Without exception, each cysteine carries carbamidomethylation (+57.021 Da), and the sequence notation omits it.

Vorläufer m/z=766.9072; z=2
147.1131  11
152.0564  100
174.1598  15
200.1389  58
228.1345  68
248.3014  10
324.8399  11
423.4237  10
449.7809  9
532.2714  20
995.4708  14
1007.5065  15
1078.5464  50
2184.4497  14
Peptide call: NLNIANFTIGNVDK
Reliability: fairly high
Mods: none
Formula: C67H109N19O22
Precursor mass error: +0.3 ppm
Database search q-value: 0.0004
Protein's organism: Caenorhabditis elegans
Fragment matches:
- 147.11: y1
- 532.27: y5
- 1007.51: y9
- 1078.55: y10
- 228.13: b2
- 200.14: a2

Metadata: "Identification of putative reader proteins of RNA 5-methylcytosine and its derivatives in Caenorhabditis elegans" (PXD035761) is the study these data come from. Biological source: Caenorhabditis elegans. RNA pulldown study to find proteins that read 5-methylcytosine (m5C) and its oxidised derivatives (hm5C, hm5Cm, f5C) in C. elegans. Biotinylated RNA baits carrying modified cytosines in single-strand, double-strand and loop contexts were incubated with whole-worm lysates from gravid adults, with beads-only and unmodified-C baits as controls, in biological triplicate. Whole-worm lysate pulldown with biotinylated modified RNA baits; TCEP reduction, iodoacetamide alkylation, Lys-C/trypsin digestion, C18 desalting; nano RP-LC (50 cm EASY-Spray C18, 4 h gradient) on Q Exactive, DDA top-15 HCD; MaxQuant, iBAQ. Sample details: material: whole worm lysate, RNA bait pulldown; time: gravid adult; medium: NGM plates with E. coli HB101. Digestion was done with trypsin. Source instrument: Q Exactive. These are deconvoluted peaks, so an ion of higher charge, the precursor included, can appear at its 1+ m/z.